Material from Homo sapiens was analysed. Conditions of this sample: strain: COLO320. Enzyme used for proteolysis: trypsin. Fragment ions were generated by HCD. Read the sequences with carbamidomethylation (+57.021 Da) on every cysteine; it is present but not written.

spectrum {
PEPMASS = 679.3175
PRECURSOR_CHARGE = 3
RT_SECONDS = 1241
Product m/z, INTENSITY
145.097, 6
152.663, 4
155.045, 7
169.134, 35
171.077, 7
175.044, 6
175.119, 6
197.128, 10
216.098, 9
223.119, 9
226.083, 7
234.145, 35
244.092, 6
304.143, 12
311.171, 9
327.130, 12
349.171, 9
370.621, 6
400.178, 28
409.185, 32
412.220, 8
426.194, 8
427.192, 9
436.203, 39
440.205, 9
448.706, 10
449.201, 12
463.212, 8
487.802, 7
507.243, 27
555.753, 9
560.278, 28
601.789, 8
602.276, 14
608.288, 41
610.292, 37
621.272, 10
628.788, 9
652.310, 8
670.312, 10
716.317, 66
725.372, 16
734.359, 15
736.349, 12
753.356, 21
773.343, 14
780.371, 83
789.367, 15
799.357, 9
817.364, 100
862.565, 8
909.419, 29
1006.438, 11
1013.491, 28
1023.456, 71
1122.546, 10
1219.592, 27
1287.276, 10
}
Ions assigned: 234.145: y2 +SK, 349.171: y3 +D, 436.203: y4 +S, 507.243: y5 +A, 608.288: y6 +T, 780.371: y8 +TA, 909.419: y9 +E, 1023.456: y10 +N, 1122.546: y11 +V, 1219.592: y12 +P, 610.292: y12++, 304.143: b2 +M(ox)R, 602.276: b5 +PNS, 716.317: b6 +N, 817.364: b7 +T, 409.185: b7++, 1013.491: b9 +PV, 628.788: b11++ +NE, 1006.438: y10-NH3, 601.789: y12-NH3++, 652.310: y13-NH3++, 799.357: b7-H2O, 400.178: b7-H2O++, 448.706: b8-H2O++, 449.201: b8-NH3++, 555.753: b10-NH3++, 670.312: b12-H2O++, 789.367: a7, 169.134: internal-PV-CO, 197.128: internal-PV, 216.098: internal-NT, 226.083: internal-NE-H2O, 244.092: internal-NE, 311.171: internal-PVN, 412.220: internal-NTPV
What it could be:
1. M(ox)RPNSNTPVNETATASDSK | 99%
Mods: oxidation on M1 | Elemental formula: C80H134N26O34S | Calculated monoisotopic mass: 2034.9276 Da | Precursor error: +1.5 ppm | Intensity explained: 79% | Cleavages seen: 13 of 18 | Protein: Zinc finger protein 609 (ZNF609, O15014) | Species: Homo sapiens | Observed mass: 2034.931 Da